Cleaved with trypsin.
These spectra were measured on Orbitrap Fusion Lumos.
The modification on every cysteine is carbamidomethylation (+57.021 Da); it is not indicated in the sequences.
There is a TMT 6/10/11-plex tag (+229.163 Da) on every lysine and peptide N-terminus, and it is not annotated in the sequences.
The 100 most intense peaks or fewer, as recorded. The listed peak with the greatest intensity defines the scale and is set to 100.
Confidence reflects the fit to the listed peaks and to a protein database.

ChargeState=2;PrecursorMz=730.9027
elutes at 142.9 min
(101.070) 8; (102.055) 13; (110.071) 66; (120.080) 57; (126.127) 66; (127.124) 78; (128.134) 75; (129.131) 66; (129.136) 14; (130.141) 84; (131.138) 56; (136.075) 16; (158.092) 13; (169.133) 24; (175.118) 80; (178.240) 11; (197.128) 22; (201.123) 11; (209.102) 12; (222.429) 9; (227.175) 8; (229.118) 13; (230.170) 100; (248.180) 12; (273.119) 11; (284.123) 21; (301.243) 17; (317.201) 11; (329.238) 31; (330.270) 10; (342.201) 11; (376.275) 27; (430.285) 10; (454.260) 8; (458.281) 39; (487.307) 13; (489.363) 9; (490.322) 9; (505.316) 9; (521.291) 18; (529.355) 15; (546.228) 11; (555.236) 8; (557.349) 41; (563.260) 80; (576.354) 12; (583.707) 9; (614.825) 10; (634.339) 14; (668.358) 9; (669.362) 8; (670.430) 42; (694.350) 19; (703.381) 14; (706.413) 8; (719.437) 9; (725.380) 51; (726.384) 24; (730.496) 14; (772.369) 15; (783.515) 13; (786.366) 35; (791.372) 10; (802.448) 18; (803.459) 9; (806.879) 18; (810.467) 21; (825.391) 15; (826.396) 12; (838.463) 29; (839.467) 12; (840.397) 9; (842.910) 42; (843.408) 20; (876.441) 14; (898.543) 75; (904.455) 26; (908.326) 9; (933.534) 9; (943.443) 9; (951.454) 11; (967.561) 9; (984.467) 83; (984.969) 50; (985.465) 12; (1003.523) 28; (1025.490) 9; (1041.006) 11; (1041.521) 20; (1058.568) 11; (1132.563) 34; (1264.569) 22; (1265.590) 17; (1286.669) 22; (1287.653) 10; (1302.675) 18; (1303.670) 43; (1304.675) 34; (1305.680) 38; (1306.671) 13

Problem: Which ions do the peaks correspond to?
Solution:
mz,ion
102.055,E immonium
126.127,reporter ion
127.124,reporter ion
128.134,reporter ion
129.131,reporter ion
129.136,reporter ion
130.141,reporter ion
131.138,reporter ion
158.092,y1-NH3
175.118,y1
230.170,intact tag
273.119,y2-NH3
301.243,a1
329.238,b1
342.201,internal-EVI
430.285,a2
458.281,b2
529.355,a3
546.228,y4-NH3
557.349,b3
563.260,y4
670.430,b4
783.515,b5
791.372,y6
898.543,b6
904.455,y7
1003.523,y8
1058.568,b7
1132.563,y9

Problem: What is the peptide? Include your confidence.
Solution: VEVILDCLDR
Posterior probability: 0.99
Competing matches: none found
Probably co-isolated: YGAFGLPVTVAHLDGQTHMLFGSDR, charge 4, m/z 730.37; its peaks: b3 521.291, b4 668.358, y6 694.350, b5 725.380, y7 825.391, b6 838.463